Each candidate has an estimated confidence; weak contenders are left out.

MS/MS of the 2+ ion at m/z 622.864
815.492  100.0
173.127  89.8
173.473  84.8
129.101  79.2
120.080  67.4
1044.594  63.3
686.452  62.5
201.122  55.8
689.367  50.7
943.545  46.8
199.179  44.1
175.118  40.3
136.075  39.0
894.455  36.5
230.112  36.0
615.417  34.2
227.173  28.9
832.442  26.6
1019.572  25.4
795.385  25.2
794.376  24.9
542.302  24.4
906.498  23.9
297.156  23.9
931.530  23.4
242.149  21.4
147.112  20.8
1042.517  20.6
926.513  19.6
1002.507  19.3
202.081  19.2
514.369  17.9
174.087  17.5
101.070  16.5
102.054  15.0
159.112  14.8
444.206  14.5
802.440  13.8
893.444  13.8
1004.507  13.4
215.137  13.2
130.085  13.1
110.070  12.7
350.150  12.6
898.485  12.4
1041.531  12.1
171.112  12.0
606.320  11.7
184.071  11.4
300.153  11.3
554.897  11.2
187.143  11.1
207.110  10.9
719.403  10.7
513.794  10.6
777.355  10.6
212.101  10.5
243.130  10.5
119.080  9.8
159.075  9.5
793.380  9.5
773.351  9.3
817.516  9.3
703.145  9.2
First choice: SLTQEATLLLR - 99%
PTMs: none
Molecular formula: C54H97N15O18
Calculated mass: 1243.7136 Da
Matched intensity: 34%
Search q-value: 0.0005
Protein match: Pseudouridine-5'-phosphatase (ROHU_013675, A0A498L319)
Observed mass: 1243.713 Da
Residues the ladder does not order: S1-L2
Marked peaks:
mz,ion
101.07,immonium Q
102.05,immonium E
173.13,a2
175.12,y1
201.12,b2
513.79,y9-H2O^2
514.37,y4
615.42,y5
686.45,y6
815.49,y7
926.51,y8-NH3
943.55,y8
1044.59,y9

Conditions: The sample was obtained from Labeo rohita. enzyme=trypsin. Note that the data were acquired on Orbitrap Fusion with HCD fragmentation.